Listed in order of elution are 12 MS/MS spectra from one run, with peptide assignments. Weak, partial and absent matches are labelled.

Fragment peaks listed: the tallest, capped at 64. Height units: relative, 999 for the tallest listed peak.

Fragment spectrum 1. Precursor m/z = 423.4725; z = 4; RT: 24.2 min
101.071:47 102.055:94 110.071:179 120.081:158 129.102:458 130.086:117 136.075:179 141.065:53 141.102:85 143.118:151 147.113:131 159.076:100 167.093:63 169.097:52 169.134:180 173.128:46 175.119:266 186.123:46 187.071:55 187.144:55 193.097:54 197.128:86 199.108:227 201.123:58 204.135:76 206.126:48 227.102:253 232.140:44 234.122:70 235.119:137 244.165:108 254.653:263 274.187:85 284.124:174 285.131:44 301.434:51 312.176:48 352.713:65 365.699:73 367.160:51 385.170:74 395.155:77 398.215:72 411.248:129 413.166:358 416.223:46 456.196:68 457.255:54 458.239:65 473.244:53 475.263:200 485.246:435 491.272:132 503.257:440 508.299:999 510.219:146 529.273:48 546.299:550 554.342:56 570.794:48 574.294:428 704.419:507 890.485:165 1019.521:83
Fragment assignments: 175.119 (y1+ +R); 274.187 (y2+ +V); 411.248 (y3+ +H); 206.126 (y3++); 508.299 (y4+ +P); 254.653 (y4++); 704.419 (y6+ +PV); 352.713 (y6++); 890.485 (y8+ +GE); 1019.521 (y9+ +E); 416.223 (b4+); 503.257 (b5+ +S); 574.294 (b6+ +A); 491.272 (y4-NH3+); 398.215 (b4-H2O+); 485.246 (b5-H2O+); 475.263 (a5+); 546.299 (a6+); 141.065 (internal SA-H2O); 141.102 (internal AP-CO); 159.076 (internal SA); 169.097 (internal AP); 169.134 (internal PV-CO); 187.071 (internal EG); 197.128 (internal PV); 199.108 (internal PE-CO); 227.102 (internal PE); 235.119 (internal PH); 284.124 (internal PEG); 385.170 (internal SAPE); 413.166 (internal PEGE); 510.219 (internal PEGEP); 102.055 (immonium E); 110.071 (immonium H)
Best candidate: RATSSAPEGEPVPHVR with an M+1 precursor
Assignment confidence: 0.99
Mods: none; Calculated monoisotopic mass: 1688.8594 Da; Explained intensity: 73%; Backbone bonds with an ion: 10 of 15; From protein: Apoptosis-inducing factor 1, mitochondrial (AIFM1, F6WXF6); Stretches of unproven order: R1-S4, G9-E10, P11-V12

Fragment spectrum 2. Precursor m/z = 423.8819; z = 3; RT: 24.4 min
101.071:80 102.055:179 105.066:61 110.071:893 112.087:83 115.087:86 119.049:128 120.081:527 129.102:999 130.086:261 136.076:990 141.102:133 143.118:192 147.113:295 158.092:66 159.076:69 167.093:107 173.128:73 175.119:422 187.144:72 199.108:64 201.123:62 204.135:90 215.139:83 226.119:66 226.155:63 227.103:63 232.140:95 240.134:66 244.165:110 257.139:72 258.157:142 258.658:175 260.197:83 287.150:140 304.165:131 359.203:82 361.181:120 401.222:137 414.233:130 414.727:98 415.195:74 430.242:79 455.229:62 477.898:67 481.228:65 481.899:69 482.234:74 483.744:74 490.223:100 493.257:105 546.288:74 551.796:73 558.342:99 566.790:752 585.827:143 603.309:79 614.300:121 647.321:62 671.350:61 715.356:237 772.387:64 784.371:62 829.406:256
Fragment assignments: 175.119 (y1+ +R); 304.165 (y2+ +E); 490.223 (y3+ +E[+57.0215]); 603.309 (y4+ +L); 829.406 (y6+ +PE); 493.257 (y7++ +R); 566.790 (y8++ +F); 483.744 (b7++); 158.092 (y1-NH3+); 257.139 (a2+); 102.055 (immonium E); 110.071 (immonium H); 112.087 (immonium R-NH3); 120.081 (immonium F)
Best candidate: HFRPELE[+57.0215]ER
Assignment confidence: 0.30
Other candidates: HFRPE[+57.0215]LEER, 0.25; HFRPELEE[+57.0215]R, 0.10
The fragments leave the site open.

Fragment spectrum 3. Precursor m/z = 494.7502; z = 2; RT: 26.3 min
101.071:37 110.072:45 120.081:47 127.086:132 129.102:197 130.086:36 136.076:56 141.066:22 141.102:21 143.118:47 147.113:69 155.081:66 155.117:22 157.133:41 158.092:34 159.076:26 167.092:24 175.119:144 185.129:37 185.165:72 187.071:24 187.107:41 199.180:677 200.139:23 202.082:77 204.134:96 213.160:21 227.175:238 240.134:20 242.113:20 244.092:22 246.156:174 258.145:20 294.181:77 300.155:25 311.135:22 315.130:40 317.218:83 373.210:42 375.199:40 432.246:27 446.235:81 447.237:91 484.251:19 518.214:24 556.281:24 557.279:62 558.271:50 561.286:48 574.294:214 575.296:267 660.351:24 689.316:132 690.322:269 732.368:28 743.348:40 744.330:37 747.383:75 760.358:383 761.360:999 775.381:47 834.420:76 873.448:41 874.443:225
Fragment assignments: none made
Best candidate: no peptide assigned

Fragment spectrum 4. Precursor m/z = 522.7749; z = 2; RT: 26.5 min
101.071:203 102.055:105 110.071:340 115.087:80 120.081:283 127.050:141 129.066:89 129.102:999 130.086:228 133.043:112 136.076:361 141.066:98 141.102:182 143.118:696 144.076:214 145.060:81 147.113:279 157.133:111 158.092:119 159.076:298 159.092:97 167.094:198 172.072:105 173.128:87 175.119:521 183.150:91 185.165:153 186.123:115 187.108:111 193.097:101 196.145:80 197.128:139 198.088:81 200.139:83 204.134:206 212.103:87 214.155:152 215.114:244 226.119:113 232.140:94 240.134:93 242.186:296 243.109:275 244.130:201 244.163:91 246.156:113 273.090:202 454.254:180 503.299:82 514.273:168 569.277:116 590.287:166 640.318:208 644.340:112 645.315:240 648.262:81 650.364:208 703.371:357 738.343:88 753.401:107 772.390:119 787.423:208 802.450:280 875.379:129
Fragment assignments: 175.119 (y1+ +R); 246.156 (y2+ +A); 590.287 (y5+ +NTE); 703.371 (y6+ +L); 802.450 (y7+ +V); 172.072 (b1+ +[+57.0215]-N); 243.109 (b2+ +A); 158.092 (y1-NH3+); 144.076 (a1+); 215.114 (a2+); 102.055 (immonium E)
Best candidate: [+57.0215]-NAVLNTEAR
Assignment confidence: 0.85
Mods: carbamidomethylation on the N-terminus; Calculated monoisotopic mass: 1043.5360 Da; Precursor error: -0.7 ppm; Explained intensity: 21%; Backbone bonds with an ion: 6 of 8; From protein: Nicalin (NCLN, A0A3Q2HMW2); Stretches of unproven order: N5-E7

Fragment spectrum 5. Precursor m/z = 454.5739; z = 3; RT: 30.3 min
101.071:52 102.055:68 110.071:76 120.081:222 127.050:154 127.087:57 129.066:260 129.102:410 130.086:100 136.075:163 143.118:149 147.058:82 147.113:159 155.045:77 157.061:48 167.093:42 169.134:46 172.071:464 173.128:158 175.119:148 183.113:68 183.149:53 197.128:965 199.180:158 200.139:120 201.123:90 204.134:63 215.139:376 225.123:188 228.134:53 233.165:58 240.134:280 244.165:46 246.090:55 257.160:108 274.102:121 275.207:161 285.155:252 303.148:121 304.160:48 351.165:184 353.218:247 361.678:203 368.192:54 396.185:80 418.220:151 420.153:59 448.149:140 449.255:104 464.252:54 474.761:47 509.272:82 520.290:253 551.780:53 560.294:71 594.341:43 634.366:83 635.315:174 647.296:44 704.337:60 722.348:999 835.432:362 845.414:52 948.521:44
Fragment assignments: none made
Best candidate: unassigned

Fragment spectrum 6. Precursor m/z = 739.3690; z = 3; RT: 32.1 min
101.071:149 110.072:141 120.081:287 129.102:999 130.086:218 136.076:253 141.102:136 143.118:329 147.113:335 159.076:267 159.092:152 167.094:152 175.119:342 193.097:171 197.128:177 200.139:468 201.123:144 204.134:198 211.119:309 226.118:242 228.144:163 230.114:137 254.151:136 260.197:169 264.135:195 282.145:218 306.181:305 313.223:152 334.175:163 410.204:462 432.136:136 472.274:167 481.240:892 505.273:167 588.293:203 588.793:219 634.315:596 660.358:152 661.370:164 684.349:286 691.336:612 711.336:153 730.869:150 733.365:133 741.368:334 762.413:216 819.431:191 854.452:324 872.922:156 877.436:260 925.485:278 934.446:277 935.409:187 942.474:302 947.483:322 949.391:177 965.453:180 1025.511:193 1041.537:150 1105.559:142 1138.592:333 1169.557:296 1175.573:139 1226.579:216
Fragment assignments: 175.119 (y1+ +R); 634.315 (y6+); 762.413 (y7+ +K); 877.436 (y8+ +D); 1105.559 (y10+ +DI); 872.922 (y16++); 228.144 (b2+ +AR); 472.274 (b4+ +PF); 684.349 (b6+ +PD); 741.368 (b7+ +G); 854.452 (b8+ +L); 925.485 (b9+ +A); 1226.579 (b11+ +E[+57.0215]D); 211.119 (b2-NH3+); 733.365 (precursor-H2O+++); 120.081 (immonium F)
Best candidate: ARPFPDGLAE[+57.0215]DIDKGEVSSR
Assignment confidence: 0.35
Other candidates: ARPFPDGLAED[+57.0215]IDKGEVSSR, 0.15; ARPFPDGLAEDIDKGE[+57.0215]VSSR, 0.10
The fragments leave the site open.

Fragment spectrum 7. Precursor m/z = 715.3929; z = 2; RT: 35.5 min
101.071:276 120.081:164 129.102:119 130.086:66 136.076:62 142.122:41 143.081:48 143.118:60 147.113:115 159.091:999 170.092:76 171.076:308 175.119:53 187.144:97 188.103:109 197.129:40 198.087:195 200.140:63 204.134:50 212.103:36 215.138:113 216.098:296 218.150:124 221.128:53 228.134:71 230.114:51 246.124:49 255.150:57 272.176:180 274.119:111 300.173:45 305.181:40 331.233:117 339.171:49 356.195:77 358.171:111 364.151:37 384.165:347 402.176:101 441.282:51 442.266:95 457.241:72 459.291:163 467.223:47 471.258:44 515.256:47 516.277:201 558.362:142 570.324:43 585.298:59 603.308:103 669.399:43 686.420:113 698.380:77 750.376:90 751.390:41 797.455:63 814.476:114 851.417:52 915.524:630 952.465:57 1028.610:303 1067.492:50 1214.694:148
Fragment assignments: 147.113 (y1+ +K); 218.150 (y2+ +A); 331.233 (y3+ +L); 459.291 (y4+ +Q); 558.362 (y5+ +V); 686.420 (y6+ +Q); 814.476 (y7+ +Q); 915.524 (y8+ +T); 1028.610 (y9+ +I); 1214.694 (y10+ +W); 216.098 (b2+ +[+57.0215]-AS); 402.176 (b3+ +W); 515.256 (b4+ +I); 129.102 (y1-H2O+); 130.086 (y1-NH3+); 200.140 (y2-H2O+); 441.282 (y4-H2O+); 442.266 (y4-NH3+); 669.399 (y6-NH3+); 797.455 (y7-NH3+); 198.087 (b2-H2O+); 384.165 (b3-H2O+); 101.071 (a1+); 188.103 (a2+); 187.144 (internal IT-CO); 197.129 (internal IT-H2O); 212.103 (internal TQ-H2O); 215.138 (internal IT); 228.134 (internal QV); 230.114 (internal TQ); 246.124 (internal SW-CO); 272.176 (internal WI-CO); 274.119 (internal SW); 300.173 (internal WI); 356.195 (internal QQV); 358.171 (internal TQQ); 457.241 (internal TQQV); 471.258 (internal ITQQ); 159.091 (immonium W)
Best candidate: [+57.0215]-ASWITQQVQLAK
Assignment confidence: 0.70

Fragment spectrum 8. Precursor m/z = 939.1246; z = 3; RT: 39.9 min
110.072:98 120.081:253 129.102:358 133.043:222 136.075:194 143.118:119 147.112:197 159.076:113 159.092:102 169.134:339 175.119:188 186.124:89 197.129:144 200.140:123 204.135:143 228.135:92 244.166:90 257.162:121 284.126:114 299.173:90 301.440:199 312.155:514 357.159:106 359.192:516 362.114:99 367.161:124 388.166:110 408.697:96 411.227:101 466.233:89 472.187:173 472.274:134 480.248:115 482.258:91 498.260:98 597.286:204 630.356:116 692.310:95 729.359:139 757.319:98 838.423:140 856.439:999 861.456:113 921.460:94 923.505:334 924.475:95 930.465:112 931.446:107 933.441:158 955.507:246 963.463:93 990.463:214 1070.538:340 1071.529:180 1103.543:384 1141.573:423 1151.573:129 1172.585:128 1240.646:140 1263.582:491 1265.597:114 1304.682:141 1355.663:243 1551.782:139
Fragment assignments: 147.112 (y1+ +K); 359.192 (y3+ +PD); 472.274 (y4+ +L); 630.356 (y6+ +GT); 856.439 (y8+ +PE); 955.507 (y9+ +V); 1070.538 (y10+ +D); 1141.573 (y11+ +A); 1240.646 (y12+ +V); 1355.663 (y13+ +D); 1551.782 (y15+ +PV); 692.310 (b7+); 990.463 (b10+ +ANL); 1103.543 (b11+ +L); 1263.582 (b12+ +C[+57.0215]); 129.102 (y1-H2O+); 838.423 (y8-H2O+); 159.076 (internal GT); 169.134 (internal PV-CO); 197.129 (internal PV); 200.140 (internal NL-CO); 228.135 (internal NL); 284.126 (internal PEG); 299.173 (internal ANL); 312.155 (internal PVD); 357.159 (internal C[+57.0215]PV); 411.227 (internal PVDV); 472.187 (internal C[+57.0215]PVD); 482.258 (internal PVDVA); 597.286 (internal PVDVAD); 110.072 (immonium H); 133.043 (immonium C(cam))
Best candidate: GPDGDLHANLLC[+57.0215]PVDVADVPEGTLPDK with an M+1 precursor
Assignment confidence: 0.99
Mods: carbamidomethylation on C12; Calculated monoisotopic mass: 2813.3542 Da; Explained intensity: 64%; Backbone bonds with an ion: 14 of 26; From protein: Iduronate 2-sulfatase (IDS, A0A3Q2I943); Stretches of unproven order: G1-H7, A8-L10, P13-V14, P20-E21, G22-T23, P25-D26

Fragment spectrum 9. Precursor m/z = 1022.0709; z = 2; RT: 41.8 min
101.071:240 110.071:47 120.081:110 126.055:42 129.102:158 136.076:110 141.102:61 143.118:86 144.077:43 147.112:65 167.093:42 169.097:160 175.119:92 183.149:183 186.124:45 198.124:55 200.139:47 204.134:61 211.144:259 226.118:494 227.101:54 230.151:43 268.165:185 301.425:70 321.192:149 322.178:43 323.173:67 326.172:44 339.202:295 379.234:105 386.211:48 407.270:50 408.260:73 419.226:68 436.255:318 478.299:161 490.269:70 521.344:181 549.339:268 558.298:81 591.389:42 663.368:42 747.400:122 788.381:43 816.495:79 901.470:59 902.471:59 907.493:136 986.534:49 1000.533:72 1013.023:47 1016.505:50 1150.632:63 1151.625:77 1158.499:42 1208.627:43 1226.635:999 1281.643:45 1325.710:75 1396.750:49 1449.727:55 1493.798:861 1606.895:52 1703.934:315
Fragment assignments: 175.119 (y1+ +R); 386.211 (y3+ +PN); 558.298 (y5+ +AT); 788.381 (y7+ +TE); 901.470 (y8+ +L); 1000.533 (y9+ +V); 1226.635 (y11+ +PE); 1325.710 (y12+ +V); 663.368 (y12++); 1396.750 (y13+ +A); 1493.798 (y14+ +P); 747.400 (y14++); 1606.895 (y15+ +L); 1703.934 (y16+ +P); 211.144 (b2+ +LP); 339.202 (b3+ +Q); 436.255 (b4+ +P); 549.339 (b5+ +L); 816.495 (b8+ +PAV); 1208.627 (y11-H2O+); 907.493 (y17-H2O++); 321.192 (b3-H2O+); 322.178 (b3-NH3+); 419.226 (b4-NH3+); 183.149 (a2+); 408.260 (a4+); 521.344 (a5+); 141.102 (internal PA-CO); 169.097 (internal PA); 198.124 (internal PQ-CO); 226.118 (internal PQ); 227.101 (internal PE); 268.165 (internal PAV); 323.173 (internal PQP); 326.172 (internal VPE); 379.234 (internal PLPA); 478.299 (internal PLPAV); 101.071 (immonium Q); 902.471 (y8+ M+1)
Best candidate: LPQPLPAVPEVLTEATPNR with an M+1 precursor
Assignment confidence: 0.99
Mods: none; Calculated monoisotopic mass: 2041.1208 Da; Explained intensity: 81%; Backbone bonds with an ion: 13 of 18; From protein: Alpha-N-acetylglucosaminidase (NAGLU, F6V812); Stretches of unproven order: L1-P2, P9-E10, T13-E14, A15-T16, P17-N18

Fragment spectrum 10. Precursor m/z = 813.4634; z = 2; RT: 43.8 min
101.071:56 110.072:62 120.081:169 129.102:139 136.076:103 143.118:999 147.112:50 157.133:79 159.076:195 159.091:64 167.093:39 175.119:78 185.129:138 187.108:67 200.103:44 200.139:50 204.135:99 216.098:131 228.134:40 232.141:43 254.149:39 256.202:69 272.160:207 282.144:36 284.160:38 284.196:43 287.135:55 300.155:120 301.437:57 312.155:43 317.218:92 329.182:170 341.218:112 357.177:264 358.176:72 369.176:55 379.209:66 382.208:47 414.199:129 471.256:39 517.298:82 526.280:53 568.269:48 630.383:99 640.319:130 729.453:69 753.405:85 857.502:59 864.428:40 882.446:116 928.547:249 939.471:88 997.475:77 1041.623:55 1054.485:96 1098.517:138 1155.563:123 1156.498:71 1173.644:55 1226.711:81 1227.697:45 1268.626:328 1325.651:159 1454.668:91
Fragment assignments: 204.135 (y1+ +K[+57.0215]); 317.218 (y2+ +L); 517.298 (y4+ +AE); 630.383 (y5+ +L); 729.453 (y6+ +V); 857.502 (y7+ +Q); 928.547 (y8+ +A); 1041.623 (y9+ +I); 1226.711 (y11+ +AN); 185.129 (b2+ +LA); 272.160 (b3+ +S); 471.256 (b5+ +QA); 187.108 (y1-NH3+); 254.149 (b3-H2O+); 382.208 (b4-H2O+); 568.269 (b6-NH3+); 157.133 (a2+); 284.196 (internal VLA); 287.135 (internal ASQ); 341.218 (internal QVL); 101.071 (immonium Q)
Best candidate: LASQANIAQVLAELK[+57.0215]
Assignment confidence: 0.35
Other candidates: LASQANIAQVLAE[+57.0215]LK, 0.20
The fragments leave the site open.

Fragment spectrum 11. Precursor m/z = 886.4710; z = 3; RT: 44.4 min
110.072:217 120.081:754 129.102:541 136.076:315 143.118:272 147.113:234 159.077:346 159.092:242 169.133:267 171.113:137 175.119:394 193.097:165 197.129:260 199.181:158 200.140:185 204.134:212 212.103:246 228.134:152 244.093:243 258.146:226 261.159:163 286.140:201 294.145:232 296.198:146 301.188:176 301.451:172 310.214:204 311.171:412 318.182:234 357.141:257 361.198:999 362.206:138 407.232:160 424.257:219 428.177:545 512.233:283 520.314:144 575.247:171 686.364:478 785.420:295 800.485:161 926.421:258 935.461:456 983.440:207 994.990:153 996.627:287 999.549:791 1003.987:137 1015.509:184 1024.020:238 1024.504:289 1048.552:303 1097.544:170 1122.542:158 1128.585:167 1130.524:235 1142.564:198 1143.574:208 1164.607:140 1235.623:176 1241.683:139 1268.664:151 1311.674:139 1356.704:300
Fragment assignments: 175.119 (y1+ +R); 361.198 (y2+ +W); 686.364 (y5+ +PLD); 785.420 (y6+ +V); 1130.524 (y9+ +DDD); 935.461 (y16++); 1003.987 (y17++ +H); 212.103 (b2+ +NP); 311.171 (b3+ +V); 424.257 (b4+ +L); 994.990 (y17-H2O++); 1164.607 (y20-H2O++); 294.145 (b3-NH3+); 407.232 (b4-NH3+); 520.314 (b5-NH3+); 228.134 (internal LGG); 310.214 (internal PVL); 110.072 (immonium H); 159.092 (immonium W)
Best candidate: NPVLLLHPLGGWTKDDDVPLDWR with an M+1 precursor
Assignment confidence: 0.90
Mods: none; Calculated monoisotopic mass: 2655.3809 Da; Explained intensity: 33%; Backbone bonds with an ion: 10 of 22; From protein: 3'-phosphoadenosine 5'-phosphosulfate synthase 2 (PAPSS2, A0A3Q2HJZ9); Stretches of unproven order: N1-P2, P8-K14, P19-D21

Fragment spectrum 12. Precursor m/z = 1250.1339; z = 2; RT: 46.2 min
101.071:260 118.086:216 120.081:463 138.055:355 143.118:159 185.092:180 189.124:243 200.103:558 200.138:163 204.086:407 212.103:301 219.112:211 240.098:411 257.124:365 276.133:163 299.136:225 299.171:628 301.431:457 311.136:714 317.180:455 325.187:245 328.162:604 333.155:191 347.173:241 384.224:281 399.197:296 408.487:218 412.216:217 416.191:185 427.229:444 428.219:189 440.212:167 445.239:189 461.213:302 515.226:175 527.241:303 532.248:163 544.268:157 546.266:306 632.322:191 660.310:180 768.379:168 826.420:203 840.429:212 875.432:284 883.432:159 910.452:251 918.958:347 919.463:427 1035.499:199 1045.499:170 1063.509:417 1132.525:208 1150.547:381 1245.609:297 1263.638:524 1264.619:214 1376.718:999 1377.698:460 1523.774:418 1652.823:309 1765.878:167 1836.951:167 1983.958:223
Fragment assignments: 118.086 (y1+ +V); 189.124 (y2+ +A); 317.180 (y3+ +Q); 445.239 (y4+ +Q); 185.092 (b2+ +SP); 299.136 (b3+ +N); 412.216 (b4+ +I); 527.241 (b5+ +D); 768.379 (b7+ +QL); 1063.509 (b10+ +ASH); 1150.547 (b11+ +S); 1263.638 (b12+ +L); 632.322 (b12++); 1376.718 (b13+ +L); 1523.774 (b14+ +F); 826.420 (b15++ +Q); 1765.878 (b16+ +N); 883.432 (b16++); 1836.951 (b17+ +A); 918.958 (b17++); 1983.958 (b18+ +F); 299.171 (y3-H2O+); 427.229 (y4-H2O+); 428.219 (y4-NH3+); 1045.499 (b10-H2O+); 1132.525 (b11-H2O+); 1245.609 (b12-H2O+); 910.452 (b17-NH3++); 384.224 (a4+); 200.103 (internal AQ); 212.103 (internal PN); 219.112 (internal AF); 257.124 (internal QQ); 276.133 (internal FQ); 325.187 (internal PNI); 328.162 (internal AQQ); 333.155 (internal NAF); 347.173 (internal FAQ); 399.197 (internal AQQA); 440.212 (internal PNID); 461.213 (internal FQNA); 101.071 (immonium Q); 120.081 (immonium F); 919.463 (b17++ M+1)
Best candidate: SPNIDQLASHSLLFQNAFAQQAV
Assignment confidence: 0.99
Mods: none; Calculated monoisotopic mass: 2498.2554 Da; Precursor error: -0.9 ppm; Explained intensity: 70%; Backbone bonds with an ion: 18 of 22; From protein: Iduronate 2-sulfatase (IDS, A0A3Q2I943); Stretches of unproven order: S1-P2, Q6-L7, A8-H10

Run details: Sample source (organism): Equus caballus. Sample conditions: material: embryo (conceptus). The peptides come from proteins digested with trypsin. Run on Q Exactive HF, fragmented with HCD.